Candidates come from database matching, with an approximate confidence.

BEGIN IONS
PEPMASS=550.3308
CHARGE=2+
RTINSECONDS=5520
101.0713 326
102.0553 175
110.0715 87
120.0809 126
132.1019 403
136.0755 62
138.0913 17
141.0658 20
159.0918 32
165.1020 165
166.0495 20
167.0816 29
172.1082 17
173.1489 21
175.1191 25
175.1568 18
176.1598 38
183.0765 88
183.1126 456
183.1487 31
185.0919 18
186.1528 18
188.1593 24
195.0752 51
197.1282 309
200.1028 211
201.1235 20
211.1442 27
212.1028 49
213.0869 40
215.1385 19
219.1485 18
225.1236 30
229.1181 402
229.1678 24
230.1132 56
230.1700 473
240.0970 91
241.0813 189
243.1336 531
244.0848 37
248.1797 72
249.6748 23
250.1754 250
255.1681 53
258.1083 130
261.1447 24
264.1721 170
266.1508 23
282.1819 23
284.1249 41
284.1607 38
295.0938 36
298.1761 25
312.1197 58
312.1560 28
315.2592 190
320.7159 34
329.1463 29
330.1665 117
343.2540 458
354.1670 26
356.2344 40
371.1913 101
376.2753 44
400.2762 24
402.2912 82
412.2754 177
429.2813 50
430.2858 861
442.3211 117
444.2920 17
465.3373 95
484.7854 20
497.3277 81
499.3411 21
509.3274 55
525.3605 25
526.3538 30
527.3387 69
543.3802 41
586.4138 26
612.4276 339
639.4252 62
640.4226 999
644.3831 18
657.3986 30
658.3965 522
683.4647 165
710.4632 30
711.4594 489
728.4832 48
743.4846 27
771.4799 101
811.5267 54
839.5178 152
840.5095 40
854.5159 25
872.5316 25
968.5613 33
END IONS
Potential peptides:
* [TMT6plex]-LSPLAQEL 0.99
Modifications: a TMT 6/10/11-plex tag on the N-terminus; Calculated monoisotopic mass: 1098.6488 Da; Precursor mass error: -1.6 ppm; Matched intensity: 53%; Backbone bonds with an ion: 7 of 7; Source protein: Apolipoprotein A-I (APOA1, P15497); Residues: 164-171; Taxon: Bos taurus; Termini: one end was not made by the enzyme
Interpreted peaks:
- immonium Q, 101.0713
- immonium E, 102.0553
- y1, 132.1019
- whole tag, 230.1700
- y2-H2O, 243.1336
- y2, 261.1447
- internal-PLA, 282.1819
- internal-SPL, 298.1761
- a1, 315.2592
- internal-AQE, 329.1463
- b1, 343.2540
- y3-H2O, 371.1913
- a2, 402.2912
- b2-H2O, 412.2754
- b2, 430.2858
- a3, 499.3411
- b3-H2O, 509.3274
- b3, 527.3387
- a4, 612.4276
- b4, 640.4226
- a5, 683.4647
- b5, 711.4594
- a6, 811.5267
- b6, 839.5178
- b7, 968.5613

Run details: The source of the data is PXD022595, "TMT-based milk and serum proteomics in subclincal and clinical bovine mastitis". This sample is of Bos taurus origin. Conditions of this sample: material: serum. The protease here was trypsin. Data acquired on Q Exactive.